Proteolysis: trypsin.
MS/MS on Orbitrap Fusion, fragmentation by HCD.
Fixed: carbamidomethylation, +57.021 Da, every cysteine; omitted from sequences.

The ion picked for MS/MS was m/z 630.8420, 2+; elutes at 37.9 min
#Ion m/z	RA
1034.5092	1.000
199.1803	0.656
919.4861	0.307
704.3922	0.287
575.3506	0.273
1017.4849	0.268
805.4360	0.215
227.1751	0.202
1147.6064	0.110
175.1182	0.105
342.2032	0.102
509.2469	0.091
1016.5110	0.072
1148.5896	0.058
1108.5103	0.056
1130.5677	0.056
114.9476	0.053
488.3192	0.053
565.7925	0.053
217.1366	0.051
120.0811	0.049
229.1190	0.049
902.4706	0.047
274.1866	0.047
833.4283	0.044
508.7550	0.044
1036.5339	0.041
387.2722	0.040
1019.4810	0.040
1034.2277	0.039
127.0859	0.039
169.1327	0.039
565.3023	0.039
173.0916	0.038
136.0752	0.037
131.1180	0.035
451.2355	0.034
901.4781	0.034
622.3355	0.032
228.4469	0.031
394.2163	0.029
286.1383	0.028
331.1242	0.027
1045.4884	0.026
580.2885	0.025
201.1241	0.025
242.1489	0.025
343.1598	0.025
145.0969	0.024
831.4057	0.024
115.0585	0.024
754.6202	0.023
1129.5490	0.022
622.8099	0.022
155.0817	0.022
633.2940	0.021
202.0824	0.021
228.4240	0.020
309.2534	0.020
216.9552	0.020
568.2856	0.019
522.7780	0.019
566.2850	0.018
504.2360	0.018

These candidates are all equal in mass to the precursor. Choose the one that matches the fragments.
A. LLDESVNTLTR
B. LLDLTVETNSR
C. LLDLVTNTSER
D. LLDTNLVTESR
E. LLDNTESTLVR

E
Match counts for b and y ions: 6 for A, 6 for B, 6 for C, 7 for D and 12 for E.

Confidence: very high
Peak annotations:
175.1182	y1
199.1803	a2
201.1241	int LD-CO
227.1751	b2
229.1190	int LD
274.1866	y2
331.1242	int DNT
342.2032	b3
343.1598	int LDN
387.2722	y3
394.2163	y7-H2O++
451.2355	y8-H2O++
488.3192	y4
508.7550	y9-H2O++
509.2469	y9-NH3++
565.3023	y10-H2O++
565.7925	y10-NH3++
575.3506	y5
622.3355	prec-NH3++
704.3922	y6
805.4360	y7
901.4781	y8-H2O
902.4706	y8-NH3
919.4861	y8
1016.5110	y9-H2O
1017.4849	y9-NH3
1034.5092	y9
1130.5677	y10-NH3
1147.6064	y10